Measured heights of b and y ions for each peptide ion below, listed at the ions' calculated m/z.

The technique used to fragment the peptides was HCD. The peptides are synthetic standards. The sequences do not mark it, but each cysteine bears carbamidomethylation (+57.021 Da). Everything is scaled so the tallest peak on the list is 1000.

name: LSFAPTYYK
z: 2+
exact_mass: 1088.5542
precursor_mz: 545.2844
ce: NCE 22
mass_to_charge: [147.113, 201.123, 310.176, 336.174, 348.192, 419.229, 445.226, 473.239, 488.742, 574.287, 671.340, 742.377, 889.445, 976.477]
h: [30, 640, 30, 130, 160, 190, 280, 20, 60, 20, 870, 440, 1000, 450]
annotation: ["y_1+", "b_2+", "y_2+", "y_5++", "b_3+", "b_4+", "y_7++", "y_3+", "y_8++", "y_4+", "y_5+", "y_6+", "y_7+", "y_8+"]

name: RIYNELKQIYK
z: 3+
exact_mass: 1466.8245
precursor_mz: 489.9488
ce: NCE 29
mass_to_charge: [147.113, 270.192, 310.176, 338.674, 340.211, 396.753, 423.260, 433.256, 459.264, 523.293, 547.299, 551.319, 579.835, 661.367, 676.341, 679.414, 789.425, 792.498, 917.520, 921.540, 1045.579]
h: [470, 70, 250, 40, 110, 350, 90, 140, 30, 350, 380, 330, 390, 210, 1000, 510, 550, 130, 270, 30, 50]
annotation: ["y_1+", "b_2+", "y_2+", "b_5++", "y_5++", "y_6++", "y_3+", "b_3+", "b_7++", "b_8++", "b_4+", "y_4+", "b_9++", "b_10++", "b_5+", "y_5+", "b_6+", "y_6+", "b_7+", "y_7+", "b_8+"]

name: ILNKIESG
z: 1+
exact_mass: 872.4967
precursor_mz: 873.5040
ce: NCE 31
mass_to_charge: [227.175, 341.218, 469.313, 533.293, 582.397, 647.336, 711.440, 798.472]
h: [250, 320, 530, 180, 1000, 190, 490, 160]
annotation: ["b_2+", "b_3+", "b_4+", "y_5+", "b_5+", "y_6+", "b_6+", "b_7+"]

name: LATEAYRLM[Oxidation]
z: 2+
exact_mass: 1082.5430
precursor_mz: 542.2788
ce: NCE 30
mass_to_charge: [166.053, 185.128, 279.137, 286.176, 335.173, 415.219, 435.238, 450.218, 486.256, 598.302, 669.339, 798.381, 805.420, 899.429, 918.504, 970.466]
h: [90, 500, 80, 130, 20, 40, 150, 120, 20, 490, 1000, 460, 50, 790, 20, 250]
annotation: ["y_1+", "b_2+", "y_2+", "b_3+", "y_5++", "b_4+", "y_3+", "y_7++", "b_5+", "y_4+", "y_5+", "y_6+", "b_7+", "y_7+", "b_8+", "y_8+"]

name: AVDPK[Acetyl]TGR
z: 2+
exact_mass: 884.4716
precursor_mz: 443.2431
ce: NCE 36
mass_to_charge: [171.113, 175.119, 232.140, 286.140, 300.677, 333.188, 358.190, 383.193, 503.294, 600.346, 715.373]
h: [200, 50, 40, 40, 400, 160, 20, 40, 160, 1000, 160]
annotation: ["b_2+", "y_1+", "y_2+", "b_3+", "y_5++", "y_3+", "y_6++", "b_4+", "y_4+", "y_5+", "y_6+"]

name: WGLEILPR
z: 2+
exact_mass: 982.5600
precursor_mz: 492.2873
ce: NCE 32
mass_to_charge: [175.119, 244.108, 272.172, 357.192, 385.256, 486.235, 498.340, 627.382, 740.466, 797.488]
h: [90, 380, 290, 70, 350, 40, 730, 700, 390, 1000]
annotation: ["y_1+", "b_2+", "y_2+", "b_3+", "y_3+", "b_4+", "y_4+", "y_5+", "y_6+", "y_7+"]

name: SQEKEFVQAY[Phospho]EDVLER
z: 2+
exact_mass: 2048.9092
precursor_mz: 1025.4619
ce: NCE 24
mass_to_charge: [175.119, 216.098, 304.162, 345.140, 417.246, 473.235, 516.314, 602.278, 631.341, 749.346, 760.384, 848.415, 853.395, 917.917, 976.473, 1003.413, 1047.510, 1074.450, 1202.509, 1301.577, 1448.646, 1534.610, 1577.688, 1633.678]
h: [170, 50, 60, 60, 170, 80, 160, 220, 40, 290, 50, 440, 440, 280, 1000, 220, 80, 300, 160, 280, 280, 130, 160, 130]
annotation: ["y_1+", "b_2+", "y_2+", "b_3+", "y_3+", "b_4+", "y_4+", "b_5+", "y_5+", "b_6+", "y_6+", "b_7+", "y_13++", "y_14++", "b_8+", "y_7+", "b_9+", "y_8+", "y_9+", "y_10+", "y_11+", "b_12+", "y_12+", "b_13+"]

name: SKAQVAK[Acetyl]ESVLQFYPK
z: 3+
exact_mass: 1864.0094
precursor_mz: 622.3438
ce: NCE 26
mass_to_charge: [147.113, 216.134, 244.166, 378.224, 398.224, 407.229, 415.230, 442.745, 447.758, 486.261, 514.298, 535.796, 554.297, 585.336, 592.338, 640.848, 656.367, 676.366, 682.356, 729.901, 755.441, 795.440, 811.433, 825.448, 884.484, 894.508, 971.516, 981.540, 1070.584, 1110.583, 1183.668, 1280.688, 1311.727]
h: [60, 90, 450, 150, 110, 200, 80, 120, 10, 150, 220, 30, 240, 190, 50, 80, 80, 30, 450, 80, 200, 1000, 10, 10, 180, 250, 160, 360, 150, 250, 30, 20, 10]
annotation: ["y_1+", "b_2+", "y_2+", "b_7++", "y_6++", "y_3+", "b_4+", "b_8++", "y_7++", "b_9++", "b_5+", "b_10++", "y_4+", "b_6+", "b_11++", "y_10++", "b_12++", "y_11++", "y_5+", "b_13++", "b_7+", "y_6+", "b_14++", "y_14++", "b_8+", "y_7+", "b_9+", "y_8+", "b_10+", "y_9+", "b_11+", "y_10+", "b_12+"]

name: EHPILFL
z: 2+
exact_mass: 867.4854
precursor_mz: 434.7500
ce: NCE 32
mass_to_charge: [132.102, 267.109, 279.170, 364.162, 477.246, 590.330, 737.398]
h: [750, 1000, 330, 260, 720, 640, 100]
annotation: ["y_1+", "b_2+", "y_2+", "b_3+", "b_4+", "b_5+", "b_6+"]

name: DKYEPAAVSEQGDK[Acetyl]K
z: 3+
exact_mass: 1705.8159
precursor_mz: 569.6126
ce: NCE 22
mass_to_charge: [147.113, 244.129, 309.166, 317.148, 317.218, 352.666, 373.688, 388.185, 417.204, 432.245, 437.719, 466.738, 481.235, 489.267, 502.256, 536.235, 545.756, 586.301, 609.786, 617.325, 633.288, 638.296, 704.325, 732.354, 746.368, 775.362, 780.862, 833.400, 874.430, 932.468, 961.463, 1003.505, 1090.505]
h: [40, 30, 100, 40, 110, 50, 70, 330, 430, 50, 440, 250, 250, 510, 60, 210, 40, 160, 120, 430, 10, 30, 240, 30, 310, 1000, 60, 930, 510, 120, 100, 40, 60]
annotation: ["y_1+", "b_2+", "y_5++", "b_5++", "y_2+", "b_6++", "y_6++", "b_7++", "y_7++", "y_3+", "b_8++", "y_8++", "b_9++", "y_4+", "y_9++", "b_4+", "b_10++", "y_11++", "b_11++", "y_5+", "b_5+", "b_12++", "b_6+", "y_13++", "y_6+", "b_7+", "b_14++", "y_7+", "b_8+", "y_8+", "b_9+", "y_9+", "b_10+"]

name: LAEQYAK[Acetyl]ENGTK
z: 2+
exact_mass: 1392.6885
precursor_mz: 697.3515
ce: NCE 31
mass_to_charge: [147.113, 185.128, 248.160, 305.182, 314.171, 359.690, 419.225, 442.230, 476.740, 548.267, 605.293, 718.373, 789.410, 952.473, 1080.532, 1209.575, 1280.612]
h: [80, 590, 20, 100, 170, 20, 300, 140, 70, 440, 70, 520, 960, 1000, 330, 280, 150]
annotation: ["y_1+", "b_2+", "y_2+", "y_3+", "b_3+", "y_6++", "y_4+", "b_4+", "y_8++", "y_5+", "b_5+", "y_6+", "y_7+", "y_8+", "y_9+", "y_10+", "y_11+"]

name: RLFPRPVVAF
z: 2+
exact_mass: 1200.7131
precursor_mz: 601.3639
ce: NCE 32
mass_to_charge: [166.086, 237.123, 270.192, 335.711, 417.261, 433.772, 483.306, 514.314, 518.824, 532.313, 670.415, 767.468, 785.467, 932.535, 1045.619]
h: [770, 620, 100, 230, 370, 260, 490, 50, 1000, 250, 200, 30, 600, 660, 830]
annotation: ["y_1+", "y_2+", "b_2+", "b_5++", "b_3+", "b_7++", "b_8++", "b_4+", "b_9++", "y_5+", "b_5+", "b_6+", "y_7+", "y_8+", "y_9+"]

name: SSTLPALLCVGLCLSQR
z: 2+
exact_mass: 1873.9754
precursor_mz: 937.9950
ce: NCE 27
mass_to_charge: [175.119, 276.119, 303.178, 389.203, 390.210, 503.294, 557.293, 663.324, 670.377, 743.897, 776.408, 783.461, 800.439, 833.430, 932.498, 943.492, 1042.560, 1092.529, 1099.582, 1205.613, 1318.697, 1389.734, 1486.787]
h: [30, 210, 30, 80, 80, 50, 50, 110, 70, 990, 70, 40, 130, 370, 170, 20, 20, 530, 20, 440, 150, 90, 1000]
annotation: ["y_1+", "b_3+", "y_2+", "b_4+", "y_3+", "y_4+", "b_6+", "y_5+", "b_7+", "y_13++", "y_6+", "b_8+", "y_14++", "y_7+", "y_8+", "b_9+", "b_10+", "y_9+", "b_11+", "y_10+", "y_11+", "y_12+", "y_13+"]